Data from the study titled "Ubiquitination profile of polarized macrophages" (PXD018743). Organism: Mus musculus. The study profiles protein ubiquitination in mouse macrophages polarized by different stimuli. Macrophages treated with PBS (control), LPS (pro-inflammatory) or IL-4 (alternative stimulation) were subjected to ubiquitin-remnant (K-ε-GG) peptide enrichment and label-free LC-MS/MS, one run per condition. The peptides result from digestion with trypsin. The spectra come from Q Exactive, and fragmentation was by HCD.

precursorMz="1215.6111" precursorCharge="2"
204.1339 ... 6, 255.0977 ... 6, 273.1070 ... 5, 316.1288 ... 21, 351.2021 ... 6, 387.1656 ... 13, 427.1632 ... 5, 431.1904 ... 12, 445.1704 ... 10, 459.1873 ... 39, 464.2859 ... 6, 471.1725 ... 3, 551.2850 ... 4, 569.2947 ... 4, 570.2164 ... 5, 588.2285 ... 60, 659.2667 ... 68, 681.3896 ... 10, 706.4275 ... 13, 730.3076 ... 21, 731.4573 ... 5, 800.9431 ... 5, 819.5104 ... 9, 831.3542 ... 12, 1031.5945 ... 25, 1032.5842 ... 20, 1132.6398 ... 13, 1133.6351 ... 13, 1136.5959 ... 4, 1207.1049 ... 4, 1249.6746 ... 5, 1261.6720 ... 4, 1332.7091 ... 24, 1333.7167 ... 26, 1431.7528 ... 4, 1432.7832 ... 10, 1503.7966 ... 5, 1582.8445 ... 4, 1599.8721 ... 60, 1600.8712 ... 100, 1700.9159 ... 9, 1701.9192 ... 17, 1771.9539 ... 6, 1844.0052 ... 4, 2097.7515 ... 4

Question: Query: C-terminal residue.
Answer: Lysine [K].

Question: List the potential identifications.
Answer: (+42.01)-TEWEAATPAVAETPDIK(+114.04)LFGK
Confidence: 99%

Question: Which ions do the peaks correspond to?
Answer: 204.1339 (y2) | 255.0977 (b2-H2O) | 273.1070 (b2) | 316.1288 (internal EW) | 351.2021 (y3) | 387.1656 (internal WEA) | 427.1632 (internal EWE-H2O) | 431.1904 (a3) | 445.1704 (internal EWE) | 459.1873 (b3) | 464.2859 (y4) | 569.2947 (internal PAVAET) | 570.2164 (b4-H2O) | 588.2285 (b4) | 659.2667 (b5) | 681.3896 (internal PDIK(+114.04)L) | 706.4275 (y5) | 730.3076 (b6) | 819.5104 (y6) | 831.3542 (b7) | 1031.5945 (y8) | 1132.6398 (y9) | 1133.6351 (y9 isotope) | 1207.1049 (parent-NH3^2) | 1261.6720 (y10) | 1332.7091 (y11) | 1333.7167 (y11 isotope) | 1582.8445 (y14-NH3) | 1599.8721 (y14) | 1600.8712 (y14 isotope) | 1700.9159 (y15) | 1701.9192 (y15 isotope) | 1771.9539 (y16)

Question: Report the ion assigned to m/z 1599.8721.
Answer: Peak at m/z 1599.8721, assigned y14: the last 14 residues (PAVAETPDIKLFGK), charge 1+.

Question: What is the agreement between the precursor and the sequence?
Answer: Using the theoretical m/z of 1215.6130, one obtains an error of -1.6 ppm.

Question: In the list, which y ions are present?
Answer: y2, y3, y4, y5, y6, y8, y9, y10, y11, y14, y15 and y16.